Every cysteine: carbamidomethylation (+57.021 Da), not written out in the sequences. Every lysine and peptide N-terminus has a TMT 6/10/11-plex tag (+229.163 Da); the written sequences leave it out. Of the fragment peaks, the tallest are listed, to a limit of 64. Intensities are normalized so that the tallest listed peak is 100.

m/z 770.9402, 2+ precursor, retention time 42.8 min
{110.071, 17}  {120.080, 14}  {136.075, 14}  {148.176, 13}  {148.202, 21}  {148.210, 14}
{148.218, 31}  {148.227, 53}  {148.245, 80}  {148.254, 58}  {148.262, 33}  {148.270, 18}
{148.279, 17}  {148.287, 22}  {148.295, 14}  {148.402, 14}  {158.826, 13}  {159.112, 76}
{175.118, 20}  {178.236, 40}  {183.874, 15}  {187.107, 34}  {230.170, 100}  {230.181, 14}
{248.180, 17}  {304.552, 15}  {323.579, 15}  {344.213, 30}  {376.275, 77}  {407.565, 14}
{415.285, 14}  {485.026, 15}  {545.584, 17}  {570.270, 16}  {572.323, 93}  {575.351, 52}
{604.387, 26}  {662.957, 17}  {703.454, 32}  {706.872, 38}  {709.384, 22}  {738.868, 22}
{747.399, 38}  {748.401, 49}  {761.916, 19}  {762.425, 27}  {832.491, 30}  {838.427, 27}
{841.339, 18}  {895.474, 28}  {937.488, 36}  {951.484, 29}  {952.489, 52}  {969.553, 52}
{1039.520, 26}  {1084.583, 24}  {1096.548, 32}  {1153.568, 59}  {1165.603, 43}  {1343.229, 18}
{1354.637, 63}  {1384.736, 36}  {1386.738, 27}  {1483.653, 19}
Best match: NLDHEVLDK
Assignment confidence: 99%
Also possible: none
Mods: only the fixed ones
Formula: C62[13C]8H115N15[15N]2O21
Calculated mass: 1539.8663 Da
Mass error: -0.3 ppm
Intensity explained: 31%
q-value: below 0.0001
From protein: Sulfotransferase (SULT1C4, A0ABI7VZS8)
Taxon: Felis catus
Measured neutral mass: 1539.866 Da
Order not shown by the fragments: L7-D8
Peak assignments: 376.275 [y1], 604.387 [y3], 703.454 [y4], 832.491 [y5], 969.553 [y6], 1084.583 [y7], 344.213 [b1], 572.323 [b3], 709.384 [b4], 838.427 [b5], 937.488 [b6], 1165.603 [b8], 762.425 [p-NH3++], 110.071 [Imm-H], 230.170 [tag ion]

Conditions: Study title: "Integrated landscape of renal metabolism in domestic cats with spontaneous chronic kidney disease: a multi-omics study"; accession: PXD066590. Taxon: Felis catus. Proteolysis: trypsin. The mass spectrometer was Orbitrap Fusion Lumos.